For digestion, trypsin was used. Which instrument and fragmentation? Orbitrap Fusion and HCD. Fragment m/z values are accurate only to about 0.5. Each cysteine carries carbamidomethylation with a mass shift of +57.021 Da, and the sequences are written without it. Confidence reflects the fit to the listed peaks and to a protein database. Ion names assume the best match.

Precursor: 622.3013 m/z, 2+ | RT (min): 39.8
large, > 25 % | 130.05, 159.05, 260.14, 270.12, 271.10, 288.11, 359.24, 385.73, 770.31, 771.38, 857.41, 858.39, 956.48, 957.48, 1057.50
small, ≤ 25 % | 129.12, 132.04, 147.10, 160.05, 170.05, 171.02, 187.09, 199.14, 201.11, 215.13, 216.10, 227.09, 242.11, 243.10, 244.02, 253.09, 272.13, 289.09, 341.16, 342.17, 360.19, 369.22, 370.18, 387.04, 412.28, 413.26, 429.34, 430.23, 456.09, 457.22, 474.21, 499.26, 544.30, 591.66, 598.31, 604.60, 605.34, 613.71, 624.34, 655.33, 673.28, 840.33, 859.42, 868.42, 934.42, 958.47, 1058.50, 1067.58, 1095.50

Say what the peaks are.
| m/z | ion |
|---|---|
| 147.10 | y1 +K |
| 430.23 | y4 +APD |
| 544.30 | y5 +N |
| 673.28 | y6 +E |
| 770.31 | y7 +P |
| 385.73 | y7^2 |
| 857.41 | y8 +S |
| 429.34 | y8^2 |
| 956.48 | y9 +V |
| 1057.50 | y10 +T |
| 288.11 | b2 +WT |
| 474.21 | b4 +VS |
| 129.12 | y1-18 |
| 130.05 | y1-17 |
| 341.16 | y3-18 |
| 412.28 | y4-18 |
| 655.33 | y6-18 |
| 840.33 | y8-17 |
| 270.12 | b2-18 |
| 369.22 | b3-18 |
| 456.09 | b4-18 |
| 457.22 | b4-17 |
| 868.42 | b8-17 |
| 260.14 | a2 |
| 359.24 | y3 or a3 |
| 370.18 | b3-18 isotope |
| 771.38 | y7 isotope |
| 858.39 | y8 isotope |
| 957.48 | y9 isotope |
| 1058.50 | y10 isotope |

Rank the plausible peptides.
{"WTVSPENAPDK": "very high, 99%"}

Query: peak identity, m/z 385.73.
m/z 385.73 is due to y7^2, that is, the last 7 residues (PENAPDK), charge 2+.